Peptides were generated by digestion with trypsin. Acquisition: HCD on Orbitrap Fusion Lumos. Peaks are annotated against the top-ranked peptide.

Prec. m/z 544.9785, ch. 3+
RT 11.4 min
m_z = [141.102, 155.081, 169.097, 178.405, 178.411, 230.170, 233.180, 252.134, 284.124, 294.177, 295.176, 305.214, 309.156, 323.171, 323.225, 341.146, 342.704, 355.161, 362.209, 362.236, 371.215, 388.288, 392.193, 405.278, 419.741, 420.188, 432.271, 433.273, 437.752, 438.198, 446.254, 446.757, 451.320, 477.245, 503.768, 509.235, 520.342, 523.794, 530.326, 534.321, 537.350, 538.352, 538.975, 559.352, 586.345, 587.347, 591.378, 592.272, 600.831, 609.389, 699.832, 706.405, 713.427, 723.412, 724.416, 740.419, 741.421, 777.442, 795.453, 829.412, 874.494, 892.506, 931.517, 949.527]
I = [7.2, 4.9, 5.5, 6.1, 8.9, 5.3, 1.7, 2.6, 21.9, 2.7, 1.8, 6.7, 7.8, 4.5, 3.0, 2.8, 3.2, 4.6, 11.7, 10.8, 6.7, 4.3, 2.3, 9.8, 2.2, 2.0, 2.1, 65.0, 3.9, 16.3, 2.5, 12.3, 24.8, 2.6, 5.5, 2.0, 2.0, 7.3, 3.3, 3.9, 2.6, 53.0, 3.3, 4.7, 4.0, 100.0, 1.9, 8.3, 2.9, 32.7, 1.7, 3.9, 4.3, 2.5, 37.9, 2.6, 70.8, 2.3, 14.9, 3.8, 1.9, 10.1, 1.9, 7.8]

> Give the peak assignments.
587.347 b4; 741.421 b6; 433.273 b2; 538.352 y2; 724.416 y4; 609.389 y3; 451.320 y1; 284.124 PAD internal; 438.198 PGPAD internal; 795.453 y5; 446.757 y6++; 362.236 b1; 892.506 y6; 405.278 a2; 309.156 PGPG internal; 949.527 y7; 523.794 y8++; 141.102 AP-CO internal; 305.214 whole tag; 169.097 AP internal; 155.081 PG internal; 559.352 a4; 355.161 PADA internal; 323.171 APGP internal; 713.427 a6; 437.752 y6-H2O++; 706.405 y4-H2O; 538.975 p-H2O+++; 530.326 b3; 600.831 y10++; 341.146 GPAD internal; 252.134 PGP internal; 477.245 PGPGPA internal; 723.412 b6-H2O; 777.442 y5-H2O; 520.342 y2-H2O; 509.235 PGPADA internal; 874.494 y6-H2O; 591.378 y3-H2O; 931.517 y7-H2O

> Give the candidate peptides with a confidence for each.
[TMTpro]-GAPGPGPADASK[TMTpro]
ID confidence: very strong, 99%